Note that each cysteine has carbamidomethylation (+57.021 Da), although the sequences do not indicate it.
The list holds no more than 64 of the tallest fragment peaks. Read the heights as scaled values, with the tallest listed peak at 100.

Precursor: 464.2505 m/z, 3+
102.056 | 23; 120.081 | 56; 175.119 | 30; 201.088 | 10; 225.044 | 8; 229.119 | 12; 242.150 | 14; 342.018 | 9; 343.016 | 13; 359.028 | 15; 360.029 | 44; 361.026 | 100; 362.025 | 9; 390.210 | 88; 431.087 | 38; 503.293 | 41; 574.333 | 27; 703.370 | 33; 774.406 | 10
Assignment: AGIVEFAEALSQR
Assignment confidence: high, 99%
Other contenders: none in contention
Modifications: none; Molecular formula: C61H99N17O20; Precursor error: +3.2 ppm; Measured neutral mass: 1389.730 Da
Interpreted peaks:
mz,ion
102.056,E immonium
120.081,F immonium
175.119,y1+
201.088,internal-AE
229.119,internal-VE
242.150,b3+
390.210,y3+
503.293,y4+
574.333,y5+
703.370,y6+
774.406,y7+

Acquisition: Protease used: trypsin. The mass spectrometer used was Q Exactive HF, with HCD as the fragmentation method.